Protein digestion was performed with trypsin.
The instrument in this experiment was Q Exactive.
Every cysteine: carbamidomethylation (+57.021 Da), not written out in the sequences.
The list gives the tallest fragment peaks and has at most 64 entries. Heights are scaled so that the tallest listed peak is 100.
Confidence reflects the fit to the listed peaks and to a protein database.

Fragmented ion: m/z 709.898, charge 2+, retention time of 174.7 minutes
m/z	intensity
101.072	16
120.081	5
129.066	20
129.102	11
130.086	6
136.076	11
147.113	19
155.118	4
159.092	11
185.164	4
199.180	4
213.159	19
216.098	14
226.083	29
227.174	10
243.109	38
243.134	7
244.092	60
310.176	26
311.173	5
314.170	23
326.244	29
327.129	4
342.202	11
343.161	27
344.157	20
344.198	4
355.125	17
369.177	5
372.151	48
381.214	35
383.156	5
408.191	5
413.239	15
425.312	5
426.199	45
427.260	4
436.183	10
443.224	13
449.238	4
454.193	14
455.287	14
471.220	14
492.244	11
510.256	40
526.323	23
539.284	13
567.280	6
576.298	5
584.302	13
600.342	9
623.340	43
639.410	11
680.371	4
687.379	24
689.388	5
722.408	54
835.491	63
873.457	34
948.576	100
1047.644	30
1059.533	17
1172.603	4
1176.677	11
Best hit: GANEVLLVIEAYK [0.99]
Formula: C65H107N15O20; Theoretical neutral mass: 1417.7817 Da; Intensity explained: 79%; Measured neutral mass: 1417.781 Da; Residues whose order the peaks leave open: G1-A2
Peak annotations: y8 (948.576), y7 (835.491), internal NE (244.092), y6 (722.408), b4 (372.151), y5 (623.340), y4 (510.256), b3 (243.109), y3 (381.214), y9 (1047.644), b3-NH3 (226.083), internal VLL (326.244), internal NEV (343.161), y2 (310.176), internal IEA (314.170), b2 (129.066), a4 (344.157), internal VL (213.159), y1 (147.113), b4-NH3 (355.125), a2 (101.072), internal VIEA (413.239), b5 (471.220), internal NE-CO (216.098), b5-NH3 (454.193), internal EVLL (455.287), a5 (443.224), b6 (584.302), internal EVL (342.202), y4-H2O (492.244), y1-H2O (129.102), y10 (1176.677), Imm-Y (136.076), internal LL (227.174), internal IE (243.134), b6-NH3 (567.280), y1-NH3 (130.086), internal VLLV (425.312), internal VL-CO (185.164), internal LL-CO (199.180)
Likely co-fragmented peptide: FTLWWSPTINR (2+, m/z 710.87): y5 (600.342), y6 (687.379), y7 (873.457), y8 (1059.533)